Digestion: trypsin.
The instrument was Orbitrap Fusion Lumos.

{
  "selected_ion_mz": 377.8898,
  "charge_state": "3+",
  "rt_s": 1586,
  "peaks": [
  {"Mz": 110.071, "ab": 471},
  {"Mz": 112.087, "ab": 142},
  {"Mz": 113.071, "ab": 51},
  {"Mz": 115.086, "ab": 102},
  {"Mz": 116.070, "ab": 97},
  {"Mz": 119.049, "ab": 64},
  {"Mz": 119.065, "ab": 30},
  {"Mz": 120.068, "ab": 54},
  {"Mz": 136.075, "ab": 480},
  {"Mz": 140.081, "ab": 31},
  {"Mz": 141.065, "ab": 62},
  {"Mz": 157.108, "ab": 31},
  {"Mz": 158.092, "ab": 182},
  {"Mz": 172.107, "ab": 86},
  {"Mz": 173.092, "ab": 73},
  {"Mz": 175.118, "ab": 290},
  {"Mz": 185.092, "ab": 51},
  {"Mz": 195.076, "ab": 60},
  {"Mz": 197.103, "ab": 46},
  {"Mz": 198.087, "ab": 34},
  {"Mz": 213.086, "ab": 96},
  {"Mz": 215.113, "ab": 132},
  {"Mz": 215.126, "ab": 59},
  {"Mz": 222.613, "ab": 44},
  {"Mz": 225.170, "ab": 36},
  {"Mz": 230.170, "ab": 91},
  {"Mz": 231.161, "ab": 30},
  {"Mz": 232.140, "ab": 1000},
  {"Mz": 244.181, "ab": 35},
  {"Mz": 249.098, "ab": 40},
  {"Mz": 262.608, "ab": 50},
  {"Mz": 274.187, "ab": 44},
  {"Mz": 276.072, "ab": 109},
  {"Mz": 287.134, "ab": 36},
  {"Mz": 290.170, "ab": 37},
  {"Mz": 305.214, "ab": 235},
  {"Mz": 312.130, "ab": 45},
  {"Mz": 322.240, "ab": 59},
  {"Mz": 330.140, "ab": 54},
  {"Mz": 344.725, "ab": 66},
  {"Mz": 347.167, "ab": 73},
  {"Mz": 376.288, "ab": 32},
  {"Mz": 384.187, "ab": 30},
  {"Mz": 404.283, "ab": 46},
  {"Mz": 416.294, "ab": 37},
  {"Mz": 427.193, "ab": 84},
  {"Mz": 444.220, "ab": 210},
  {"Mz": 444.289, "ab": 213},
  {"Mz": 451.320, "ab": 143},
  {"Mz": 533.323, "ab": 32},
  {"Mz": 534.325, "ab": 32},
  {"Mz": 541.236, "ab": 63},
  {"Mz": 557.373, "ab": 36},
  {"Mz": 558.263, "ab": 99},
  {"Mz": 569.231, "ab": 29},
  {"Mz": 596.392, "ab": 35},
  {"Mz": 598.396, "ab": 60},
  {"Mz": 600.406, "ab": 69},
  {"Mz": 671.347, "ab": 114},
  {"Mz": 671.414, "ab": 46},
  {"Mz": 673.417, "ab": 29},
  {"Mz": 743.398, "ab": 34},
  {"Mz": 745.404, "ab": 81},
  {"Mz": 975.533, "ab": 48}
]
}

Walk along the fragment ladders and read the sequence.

Precursor: m/z 377.8898; charge: 3+; neutral mass: 1130.648 Da.

y ladder (C-terminus first), start = water + proton (19.018):
y1 175.118: +156.100 = R
y2 232.140: +57.022 = G
y3 347.167: +115.027 = D
y4 444.220: +97.053 = P
y5 558.263: +114.043 = N
y6 671.347: +113.084 = L/I
Between the last y ion and the whole peptide (MH+): 460.31 = R with the terminal +304.21

The peptide matched here is [TMTpro]-RLNPDGR; its mass is calculated as 1130.648 Da. Telling L from I takes more than these masses.

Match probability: 99%
Assignments: 175.118 (y1 +R), 232.140 (y2 +G), 347.167 (y3 +D), 444.220 (y4 +P), 222.613 (y4^2), 558.263 (y5 +N), 671.347 (y6 +L), 231.161 (b1^2 +[TMTpro]-R), 344.725 (b3^2 +LN), 157.108 (y1-18), 158.092 (y1-17), 215.113 (y2-17), 330.140 (y3-17), 427.193 (y4-17), 541.236 (y5-17), 557.373 (b2-17), 671.414 (b3-17), 112.087 (imm R-17), 305.214 (intact tag)